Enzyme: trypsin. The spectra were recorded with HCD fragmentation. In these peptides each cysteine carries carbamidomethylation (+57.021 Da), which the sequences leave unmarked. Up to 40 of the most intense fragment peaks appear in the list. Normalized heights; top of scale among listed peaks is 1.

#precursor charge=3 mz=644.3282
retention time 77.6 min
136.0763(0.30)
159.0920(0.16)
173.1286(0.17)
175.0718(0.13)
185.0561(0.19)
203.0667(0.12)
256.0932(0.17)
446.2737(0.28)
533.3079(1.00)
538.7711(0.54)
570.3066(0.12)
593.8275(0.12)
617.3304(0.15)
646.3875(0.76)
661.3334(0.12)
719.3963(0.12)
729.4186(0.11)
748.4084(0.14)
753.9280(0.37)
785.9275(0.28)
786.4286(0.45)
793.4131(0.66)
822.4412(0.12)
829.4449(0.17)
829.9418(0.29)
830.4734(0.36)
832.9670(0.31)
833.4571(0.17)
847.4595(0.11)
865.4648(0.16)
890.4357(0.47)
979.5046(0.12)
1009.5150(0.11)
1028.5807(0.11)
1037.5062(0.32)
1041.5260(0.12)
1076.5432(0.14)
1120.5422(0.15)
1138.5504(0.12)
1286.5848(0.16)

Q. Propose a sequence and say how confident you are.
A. DSASPRYIFTM[Oxidation]LSSLAR
Reliability: 99%

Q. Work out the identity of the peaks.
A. y4+ 446.2737, y5+ 533.3079, y6+ 646.3875, y7+ 793.4131, y9+ 1041.5260, y13++ 785.9275, y14++ 829.4449, b2+ 203.0667, b8+ 890.4357, b9+ 1037.5062, b10+ 1138.5504, y8-CH4SO+ 830.4734, y13-CH4SO++ 753.9280, b2-H2O+ 185.0561, b3-H2O+ 256.0932, b10-H2O+ 1120.5422, a2+ 175.0718, a9+ 1009.5150, immonium Y 136.0763, y13++ isotope 786.4286, y14++ isotope 829.9418

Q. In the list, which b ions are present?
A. b2, b8, b9 and b10.

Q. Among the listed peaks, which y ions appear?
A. y4, y5, y6, y7, y9, y13 and y14.

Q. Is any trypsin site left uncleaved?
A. n = 1; after R6.